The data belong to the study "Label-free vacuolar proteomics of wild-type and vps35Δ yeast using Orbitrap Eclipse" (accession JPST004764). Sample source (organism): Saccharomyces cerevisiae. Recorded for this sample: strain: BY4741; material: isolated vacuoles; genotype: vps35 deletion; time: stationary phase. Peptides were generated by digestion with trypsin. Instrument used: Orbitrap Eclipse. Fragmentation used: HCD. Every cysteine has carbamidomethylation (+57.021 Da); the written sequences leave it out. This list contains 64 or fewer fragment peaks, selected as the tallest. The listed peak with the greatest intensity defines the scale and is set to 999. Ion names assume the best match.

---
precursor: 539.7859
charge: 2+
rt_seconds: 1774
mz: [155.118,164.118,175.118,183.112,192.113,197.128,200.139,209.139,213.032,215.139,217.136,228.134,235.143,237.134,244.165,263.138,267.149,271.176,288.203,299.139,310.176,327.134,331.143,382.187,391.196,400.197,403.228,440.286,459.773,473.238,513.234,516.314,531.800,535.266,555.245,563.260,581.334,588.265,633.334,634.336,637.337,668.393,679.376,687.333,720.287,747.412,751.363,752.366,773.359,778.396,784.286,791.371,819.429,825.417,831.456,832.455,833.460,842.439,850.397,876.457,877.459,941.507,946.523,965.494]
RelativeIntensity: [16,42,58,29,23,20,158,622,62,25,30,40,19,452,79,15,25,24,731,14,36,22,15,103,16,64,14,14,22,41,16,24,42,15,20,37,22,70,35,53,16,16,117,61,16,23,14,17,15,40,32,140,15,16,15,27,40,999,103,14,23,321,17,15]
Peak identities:
175.118 → y1
288.203 → y2
403.228 → y3
516.314 → y4
679.376 → y5
842.439 → y6
941.507 → y7
237.134 → b2
400.197 → b3
563.260 → b4
791.371 → b6
271.176 → y2-NH3
825.417 → y6-NH3
382.187 → b3-H2O
773.359 → b6-H2O
209.139 → a2
535.266 → a4
235.143 → int. VY-CO
263.138 → int. VY
299.139 → int. YY-CO
327.134 → int. YY
555.245 → int. YYID
Top candidate: HVYYIDLR (99%)
Precursor mass error: -3.2 ppm
Explained intensity: 73%
Taxon: Saccharomyces cerevisiae
Measured neutral mass: 1077.557 Da
Order not shown by the fragments: none